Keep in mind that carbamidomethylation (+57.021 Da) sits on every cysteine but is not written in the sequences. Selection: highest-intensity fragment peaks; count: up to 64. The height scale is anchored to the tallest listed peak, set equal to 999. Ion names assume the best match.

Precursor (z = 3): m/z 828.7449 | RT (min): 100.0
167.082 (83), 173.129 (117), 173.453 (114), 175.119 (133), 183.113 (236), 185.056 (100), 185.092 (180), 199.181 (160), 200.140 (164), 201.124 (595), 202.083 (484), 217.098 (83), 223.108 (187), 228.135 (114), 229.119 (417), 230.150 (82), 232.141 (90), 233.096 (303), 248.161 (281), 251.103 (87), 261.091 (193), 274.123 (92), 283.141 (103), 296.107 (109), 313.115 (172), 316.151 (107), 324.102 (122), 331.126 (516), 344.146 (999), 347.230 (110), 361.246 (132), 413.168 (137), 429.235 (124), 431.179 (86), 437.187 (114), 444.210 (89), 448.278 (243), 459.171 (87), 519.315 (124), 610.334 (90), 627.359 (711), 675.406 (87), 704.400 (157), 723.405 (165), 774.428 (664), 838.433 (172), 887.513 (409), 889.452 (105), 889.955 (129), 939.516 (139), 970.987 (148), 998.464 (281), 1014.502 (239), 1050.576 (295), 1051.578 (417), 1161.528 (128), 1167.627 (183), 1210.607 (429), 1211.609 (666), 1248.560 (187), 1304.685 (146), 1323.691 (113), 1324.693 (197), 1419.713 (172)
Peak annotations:
248.161 → y2
361.246 → y3
448.278 → y4
675.406 → y6
939.516 → y8
1167.627 → y10
1304.685 → y11
1419.713 → y12
889.452 → y16++
970.987 → y17++
1014.502 → y18++
229.119 → b2
344.146 → b3
230.150 → y2-H2O
201.124 → a2
316.151 → a3
431.179 → internal-DDIS
889.955 → y16++ M+1
Matches: {"IDDISYGSTIDHDLYTNLSLTK": "99%"}
PTMs: none
Molecular formula: C109H170N26O40
Calculated monoisotopic mass: 2483.2068 Da
Precursor mass error: +2.5 ppm
Matched intensity: 30%
Bonds covered: 13 of 21
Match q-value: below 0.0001
From protein: Organic solvent tolerance protein OstA (HMPREF0397_0253, D5RAL8)
Residues: 404-425
Precursor neutral mass: 2483.213 Da
Likely also present: NSEICYIFPANIGR, charge 2, m/z 827.41; its peaks: y1 175.119, b2 202.083, y2 232.141, b3 331.126, b4 444.210, y6 627.359, y7 774.428, y8 887.513, y9 1050.576, y10 1210.607, y11 1323.691

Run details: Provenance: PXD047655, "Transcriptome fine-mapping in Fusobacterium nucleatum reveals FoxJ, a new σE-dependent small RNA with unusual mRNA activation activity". The biological material was derived from Fusobacterium nucleatum subsp. nucleatum ATCC 23726. Recorded for this sample: strain: ATCC 23726; material: cells; genome: NZ_CP028109.1. Protein digestion was performed with trypsin. Fragmentation was carried out by HCD, with Orbitrap Fusion as the instrument.